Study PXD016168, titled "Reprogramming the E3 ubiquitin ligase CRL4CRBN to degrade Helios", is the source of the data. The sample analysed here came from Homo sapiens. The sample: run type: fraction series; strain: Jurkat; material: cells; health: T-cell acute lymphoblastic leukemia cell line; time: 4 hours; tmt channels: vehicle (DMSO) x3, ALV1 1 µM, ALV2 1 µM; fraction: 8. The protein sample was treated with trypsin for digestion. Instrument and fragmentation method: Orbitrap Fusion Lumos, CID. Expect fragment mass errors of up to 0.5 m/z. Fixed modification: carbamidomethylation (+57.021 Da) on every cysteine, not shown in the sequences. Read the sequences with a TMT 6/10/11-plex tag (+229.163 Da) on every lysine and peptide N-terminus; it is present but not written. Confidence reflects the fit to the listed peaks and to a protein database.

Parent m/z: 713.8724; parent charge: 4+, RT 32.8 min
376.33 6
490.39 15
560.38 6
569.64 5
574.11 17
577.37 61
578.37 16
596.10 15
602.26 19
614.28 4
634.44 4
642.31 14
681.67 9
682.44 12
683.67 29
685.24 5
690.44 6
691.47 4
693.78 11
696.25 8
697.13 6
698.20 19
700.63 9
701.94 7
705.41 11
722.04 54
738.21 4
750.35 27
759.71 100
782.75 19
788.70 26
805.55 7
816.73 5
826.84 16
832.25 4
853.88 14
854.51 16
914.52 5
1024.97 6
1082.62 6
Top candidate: HTHIDKPDCSGPPM[Oxidation]DISNK
Match probability: 0.99
Runners-up: none close
Modified residues: oxidation on M14
Molecular formula: C113[13C]12H201N30[15N]3O38S2
Calculated mass: 2851.4565 Da
Bonds covered: 9 of 18
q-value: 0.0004
From protein: Transmembrane 9 superfamily member 2 (TM9SF2, Q99805)
Position in protein: 242-260
Precursor neutral mass: 2851.460 Da
Fragment matches:
376.33 6 y_1
490.39 15 y_2
560.38 6 y_3-NH3
569.64 5 unassigned
574.11 17 y_8^2
577.37 61 y_3
578.37 16 y_3+i
596.10 15 b_6^2
602.26 19 y_9^2 or b_12^3
614.28 4 unassigned
634.44 4 unassigned
642.31 14 unassigned
681.67 9 unassigned
682.44 12 unassigned
683.67 29 b_14^3
685.24 5 unassigned
690.44 6 y_4
691.47 4 unassigned
693.78 11 unassigned
696.25 8 unassigned
697.13 6 unassigned
698.20 19 unassigned
700.63 9 unassigned
701.94 7 b_8^2
705.41 11 unassigned
722.04 54 b_15^3
738.21 4 unassigned
750.35 27 y_16^3
759.71 100 b_16^3
782.75 19 unassigned
788.70 26 b_17^3
805.55 7 y_5
816.73 5 unassigned
826.84 16 b_18^3
832.25 4 y_13^2
853.88 14 b_11^2
854.51 16 unassigned
914.52 5 unassigned
1024.97 6 unassigned
1082.62 6 unassigned